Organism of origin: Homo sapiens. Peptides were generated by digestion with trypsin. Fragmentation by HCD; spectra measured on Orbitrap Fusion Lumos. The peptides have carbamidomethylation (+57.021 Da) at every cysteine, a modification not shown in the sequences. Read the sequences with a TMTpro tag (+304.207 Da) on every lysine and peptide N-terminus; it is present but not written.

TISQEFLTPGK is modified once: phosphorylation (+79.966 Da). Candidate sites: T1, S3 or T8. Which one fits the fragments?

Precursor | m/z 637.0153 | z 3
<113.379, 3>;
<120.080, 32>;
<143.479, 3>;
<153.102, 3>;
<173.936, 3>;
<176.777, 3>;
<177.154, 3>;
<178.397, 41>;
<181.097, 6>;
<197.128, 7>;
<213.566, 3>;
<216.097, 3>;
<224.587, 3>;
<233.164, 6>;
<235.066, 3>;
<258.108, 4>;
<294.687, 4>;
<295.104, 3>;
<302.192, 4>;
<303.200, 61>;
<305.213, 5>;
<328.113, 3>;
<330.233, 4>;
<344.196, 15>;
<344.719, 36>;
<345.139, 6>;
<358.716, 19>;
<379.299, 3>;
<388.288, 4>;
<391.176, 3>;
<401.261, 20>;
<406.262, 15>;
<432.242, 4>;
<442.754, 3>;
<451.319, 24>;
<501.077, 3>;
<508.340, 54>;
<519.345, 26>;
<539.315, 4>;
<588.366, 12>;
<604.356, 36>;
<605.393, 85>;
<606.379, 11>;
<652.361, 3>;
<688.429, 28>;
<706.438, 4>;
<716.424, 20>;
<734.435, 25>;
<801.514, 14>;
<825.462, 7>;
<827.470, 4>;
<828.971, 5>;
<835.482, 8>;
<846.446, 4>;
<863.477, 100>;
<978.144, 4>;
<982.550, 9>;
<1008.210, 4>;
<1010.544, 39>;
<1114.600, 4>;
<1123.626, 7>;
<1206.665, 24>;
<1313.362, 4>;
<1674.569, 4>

Take b4 at 734.435, b5 at 863.477 and b6 at 1010.544: this evidence fits T8 and not S3. Take b2 at 519.345, b5 at 863.477 and b6 at 1010.544: this evidence fits T8 and not T1. The answer is T8, corresponding to TISQEFLT(ph)PGK.

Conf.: 99%
Marked peaks: imm(F) at 120.080 | internal SQ at 216.097 | internal QE at 258.108 | y3-17^2+ at 294.687 | internal LT(ph) at 295.104 | y3^2+ at 303.200 | whole tag at 305.213 | y4-98^2+ at 344.719 | internal SQE at 345.139 | y5-98^2+ at 401.261 | b1 at 406.262 | y1 at 451.319 | y2 at 508.340 | b2 at 519.345 | y7-98^2+ at 539.315 | b3-18 at 588.366 | precursor-98^3+ at 604.356 | y3 at 605.393 | b3 at 606.379 | y4-98 at 688.429 | a4 at 706.438 | b4-18 at 716.424 | b4 at 734.435 | y5-98 at 801.514 | a5 at 835.482 | b5-17 at 846.446 | b5 at 863.477 | a6 at 982.550 | b6 at 1010.544 | b7 at 1123.626 | b8-98 at 1206.665